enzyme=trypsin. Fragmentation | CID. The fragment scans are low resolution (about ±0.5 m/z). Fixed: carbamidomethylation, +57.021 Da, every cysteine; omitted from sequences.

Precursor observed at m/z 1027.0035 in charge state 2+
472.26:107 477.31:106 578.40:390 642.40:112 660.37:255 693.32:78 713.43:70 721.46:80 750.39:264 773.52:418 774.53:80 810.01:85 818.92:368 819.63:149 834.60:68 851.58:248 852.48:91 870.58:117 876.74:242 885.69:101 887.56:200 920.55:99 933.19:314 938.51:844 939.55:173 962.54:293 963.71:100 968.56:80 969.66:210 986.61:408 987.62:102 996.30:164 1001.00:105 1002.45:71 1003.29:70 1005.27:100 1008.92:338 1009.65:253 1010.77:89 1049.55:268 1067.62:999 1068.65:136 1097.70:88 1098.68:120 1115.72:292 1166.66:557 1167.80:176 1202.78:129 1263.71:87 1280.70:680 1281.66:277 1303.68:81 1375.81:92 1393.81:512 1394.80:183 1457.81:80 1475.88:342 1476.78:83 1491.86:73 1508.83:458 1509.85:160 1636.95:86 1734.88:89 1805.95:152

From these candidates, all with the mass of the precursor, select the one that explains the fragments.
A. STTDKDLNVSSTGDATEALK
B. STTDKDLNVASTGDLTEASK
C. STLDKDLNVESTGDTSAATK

Option C.

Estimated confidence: 99%
Peak annotations: 477.31: y5, 578.40: y6, 693.32: y7, 750.39: y8, 851.58: y9, 938.51: y10, 1067.62: y11, 1166.66: y12, 1280.70: y13, 1393.81: y14, 1508.83: y15, 1636.95: y16, 818.92: y16++, 876.74: y17++, 933.19: y18++, 660.37: b6, 773.52: b7, 887.56: b8, 986.61: b9, 1115.72: b10, 1202.78: b11, 1303.68: b12, 1475.88: b14, 1734.88: b17, 1805.95: b18, 834.60: y9-NH3, 920.55: y10-H2O, 1049.55: y11-H2O, 1263.71: y13-NH3, 1375.81: y14-H2O, 1491.86: y15-NH3, 810.01: y16-H2O++, 642.40: b6-H2O, 870.58: b8-NH3, 968.56: b9-H2O, 969.66: b9-NH3, 1097.70: b10-H2O, 1098.68: b10-NH3, 1457.81: b14-H2O, 774.53: b7 iso1, 852.48: y9 iso1, 939.55: y10 iso1, 987.62: b9 iso1, 1068.65: y11 iso1, 1167.80: y12 iso1, 1281.66: y13 iso1, 1394.80: y14 iso1, 1476.78: b14 iso1, 1509.85: y15 iso1